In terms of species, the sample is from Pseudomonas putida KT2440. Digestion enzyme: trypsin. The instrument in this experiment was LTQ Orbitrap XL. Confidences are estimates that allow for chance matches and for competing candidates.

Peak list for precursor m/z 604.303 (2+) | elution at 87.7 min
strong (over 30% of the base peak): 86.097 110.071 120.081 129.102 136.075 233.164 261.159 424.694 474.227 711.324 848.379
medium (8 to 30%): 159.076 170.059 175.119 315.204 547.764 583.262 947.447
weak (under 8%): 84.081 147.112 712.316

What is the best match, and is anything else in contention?
LFVHQTFC[Carbamidomethyl]R
How sure: 0.99
Next best: none close

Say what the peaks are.
86.097 (immonium L/I) | 110.071 (immonium H) | 120.081 (immonium F) | 175.119 (y1) | 233.164 (a2) | 261.159 (b2) | 424.694 (y6++) | 474.227 (y7++) | 547.764 (y8++) | 583.262 (y4) | 711.324 (y5) | 848.379 (y6) | 947.447 (y7)

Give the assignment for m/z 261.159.
It is b2 at m/z 261.159: the first 2 residues (LF), charge 1+.

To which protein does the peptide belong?
Uncharacterized protein (PP_5651, A0A140FWK1), residues 192 to 200.